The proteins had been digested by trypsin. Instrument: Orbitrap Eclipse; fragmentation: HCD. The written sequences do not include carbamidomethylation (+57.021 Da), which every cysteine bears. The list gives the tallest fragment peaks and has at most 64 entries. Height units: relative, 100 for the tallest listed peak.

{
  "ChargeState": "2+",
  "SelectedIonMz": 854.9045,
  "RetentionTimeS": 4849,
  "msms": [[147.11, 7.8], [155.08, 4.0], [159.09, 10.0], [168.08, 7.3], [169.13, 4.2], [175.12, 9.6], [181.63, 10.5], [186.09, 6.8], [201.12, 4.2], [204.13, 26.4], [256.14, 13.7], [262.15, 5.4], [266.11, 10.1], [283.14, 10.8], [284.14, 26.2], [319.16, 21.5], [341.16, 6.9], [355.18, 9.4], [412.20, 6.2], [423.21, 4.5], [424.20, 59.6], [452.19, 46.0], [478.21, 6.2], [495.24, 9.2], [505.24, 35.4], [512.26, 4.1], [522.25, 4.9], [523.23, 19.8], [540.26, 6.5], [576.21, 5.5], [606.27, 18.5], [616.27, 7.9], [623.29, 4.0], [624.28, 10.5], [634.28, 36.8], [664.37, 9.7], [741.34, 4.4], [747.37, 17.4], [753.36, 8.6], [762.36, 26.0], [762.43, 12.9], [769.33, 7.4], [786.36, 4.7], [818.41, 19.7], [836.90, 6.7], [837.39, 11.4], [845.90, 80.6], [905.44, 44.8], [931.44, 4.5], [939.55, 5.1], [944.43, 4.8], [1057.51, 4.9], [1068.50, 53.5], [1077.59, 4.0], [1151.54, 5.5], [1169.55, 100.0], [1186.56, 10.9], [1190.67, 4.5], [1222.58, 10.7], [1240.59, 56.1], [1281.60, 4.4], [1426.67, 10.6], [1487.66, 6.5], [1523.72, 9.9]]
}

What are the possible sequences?
QGPWATYSAIEWDGK (confidence 99%)

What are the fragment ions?
147.11 y1, 155.08 int GP, 159.09 imm W, 168.08 b2-H2O, 186.09 b2, 204.13 y2, 256.14 int PW-CO, 266.11 b3-NH3, 283.14 b3, 284.14 int PW, 319.16 y3, 341.16 int GPW, 355.18 int PWA, 412.20 int GPWA, 452.19 b4-NH3, 505.24 y4, 512.26 a5, 522.25 b5-H2O, 523.23 b5-NH3, 540.26 b5, 616.27 y5-H2O, 623.29 b6-H2O, 624.28 b6-NH3, 634.28 y5, 747.37 y6, 753.36 y13-H2O^2, 762.36 y13^2, 786.36 b7-H2O, 818.41 y7, 845.90 precursor-H2O^2, 905.44 y8, 944.43 b9-H2O, 1057.51 b10-H2O, 1068.50 y9, 1151.54 y10-H2O, 1169.55 y10, 1186.56 b11-H2O, 1222.58 y11-H2O, 1240.59 y11, 1426.67 y12, 1487.66 b13-H2O, 1523.72 y13

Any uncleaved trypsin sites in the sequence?
There are none.

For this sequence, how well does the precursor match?
The computed m/z is 854.9019; the error is therefore +3.0 ppm.

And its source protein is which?
EMILIN-2 (I79_019976, G3I8U4), residues 309 to 323; the same sequence is also encoded elsewhere (other genes: 3).

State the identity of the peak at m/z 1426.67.
m/z 1426.67 represents y12, namely the last 12 residues (WATYSAIEWDGK), charge 1+.